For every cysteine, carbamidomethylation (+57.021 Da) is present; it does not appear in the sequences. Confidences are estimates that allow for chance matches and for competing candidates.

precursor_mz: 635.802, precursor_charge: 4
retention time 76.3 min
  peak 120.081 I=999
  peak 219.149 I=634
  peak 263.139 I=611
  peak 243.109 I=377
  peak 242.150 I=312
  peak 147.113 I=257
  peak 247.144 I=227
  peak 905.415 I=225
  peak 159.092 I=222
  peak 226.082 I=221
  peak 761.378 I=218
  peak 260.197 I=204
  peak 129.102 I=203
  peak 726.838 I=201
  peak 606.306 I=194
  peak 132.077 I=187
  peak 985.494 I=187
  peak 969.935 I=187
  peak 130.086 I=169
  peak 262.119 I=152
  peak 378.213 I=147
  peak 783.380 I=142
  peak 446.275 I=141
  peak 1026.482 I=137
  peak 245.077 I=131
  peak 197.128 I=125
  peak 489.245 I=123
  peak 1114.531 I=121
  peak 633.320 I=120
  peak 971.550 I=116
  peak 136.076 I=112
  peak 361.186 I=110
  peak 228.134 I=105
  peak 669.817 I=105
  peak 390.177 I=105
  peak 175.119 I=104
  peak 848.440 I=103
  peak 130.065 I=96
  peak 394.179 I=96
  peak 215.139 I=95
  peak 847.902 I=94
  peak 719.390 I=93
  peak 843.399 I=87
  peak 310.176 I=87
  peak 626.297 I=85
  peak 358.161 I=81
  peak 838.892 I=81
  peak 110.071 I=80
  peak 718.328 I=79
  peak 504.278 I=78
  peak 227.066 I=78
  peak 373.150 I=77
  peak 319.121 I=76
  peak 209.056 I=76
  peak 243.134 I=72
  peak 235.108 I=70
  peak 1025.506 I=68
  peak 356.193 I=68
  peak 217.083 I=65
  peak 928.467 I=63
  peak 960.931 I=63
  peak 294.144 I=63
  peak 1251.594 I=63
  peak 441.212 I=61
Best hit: VFNQLEDELNSHEHELCWLK [99%]
Modifications: only the fixed ones | Monoisotopic mass: 2539.1802 Da | Share of listed intensity explained: 71% | Bond coverage: 18 of 19 | Organism: Homo sapiens
Annotated peaks:
ion	m/z
y(1)	147.11
y(2)	260.20
y(3)	446.28
y(4)	606.31
y(5)	719.39
y(6)	848.44
y(7)	985.49
y(8)	1114.53
y(9)	1251.59
y(9)^2	626.30
y(10)^2	669.82
y(11)^2	726.84
y(12)^2	783.38
y(13)^2	847.90
y(14)^2	905.42
y(15)^2	969.94
y(16)^2	1026.48
b(2)	247.14
b(3)	361.19
b(4)	489.25
y(1)-H2O	129.10
y(1)-NH3	130.09
y(11)-NH3^2	718.33
y(13)-H2O^2	838.89
y(15)-H2O^2	960.93
a(2)	219.15
internal LE-CO	215.14
internal ED-CO	217.08
internal ED-H2O	227.07
internal LN	228.13
internal QL	242.15
internal NQ	243.11
internal LE	243.13
internal ED	245.08
internal FN	262.12
internal NQL	356.19
internal LED	358.16
internal FNQ	390.18
imm H	110.07
imm F	120.08
imm W	159.09

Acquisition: Material from Homo sapiens was analysed. Digestion protease: trypsin. Note that fragmentation was by HCD.